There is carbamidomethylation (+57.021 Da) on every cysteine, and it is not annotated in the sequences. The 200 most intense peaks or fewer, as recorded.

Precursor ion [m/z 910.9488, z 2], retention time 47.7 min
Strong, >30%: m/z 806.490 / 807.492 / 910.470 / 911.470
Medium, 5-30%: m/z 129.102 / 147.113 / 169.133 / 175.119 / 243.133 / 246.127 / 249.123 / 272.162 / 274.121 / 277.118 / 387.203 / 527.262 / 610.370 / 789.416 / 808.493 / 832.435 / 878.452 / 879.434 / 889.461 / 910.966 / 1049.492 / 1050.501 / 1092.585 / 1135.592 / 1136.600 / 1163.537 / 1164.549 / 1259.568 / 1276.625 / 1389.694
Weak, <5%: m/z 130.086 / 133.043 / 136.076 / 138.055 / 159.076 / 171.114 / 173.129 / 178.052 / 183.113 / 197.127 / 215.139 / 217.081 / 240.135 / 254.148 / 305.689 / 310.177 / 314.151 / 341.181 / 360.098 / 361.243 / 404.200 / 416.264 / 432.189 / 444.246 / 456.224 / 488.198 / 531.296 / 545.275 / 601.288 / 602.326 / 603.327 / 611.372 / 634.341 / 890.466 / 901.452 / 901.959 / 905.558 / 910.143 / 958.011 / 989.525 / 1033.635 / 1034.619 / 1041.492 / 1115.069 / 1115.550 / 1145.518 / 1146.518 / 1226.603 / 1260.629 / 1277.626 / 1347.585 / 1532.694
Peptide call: ASICLLNCGPTGSETLK
Match confidence: 99%
Competing matches: -
Mods: only the fixed ones
Mass error: +1.2 ppm
Backbone bonds with an ion: 11 of 16
Measured neutral mass: 1819.883 Da
Residues the ladder does not order: A1-S2, P10-T11, G12-E14, T15-L16
Identified fragments:
- 129.102: y1-H2O+
- 130.086: y1-NH3+
- 133.043: immonium C(cam)
- 147.113: y1+
- 159.076: b2+
- 254.148: b3-H2O+
- 272.162: b3+
- 361.243: y3+
- 387.203: internal ICL
- 432.189: b4+
- 527.262: b5-H2O+
- 545.275: b5+
- 634.341: y6+
- 832.435: y8+
- 889.461: y9+
- 890.466: y9+ iso1
- 1049.492: y10+
- 1050.501: y10+ iso1
- 1145.518: y11-H2O+
- 1146.518: y11-NH3+
- 1163.537: y11+
- 1164.549: y11+ iso1
- 1276.625: y12+
- 1277.626: y12+ iso1
- 1389.694: y13+
- 1532.694: y14-NH3+

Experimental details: Protein cleavage by trypsin. Acquisition was done on Q Exactive HF.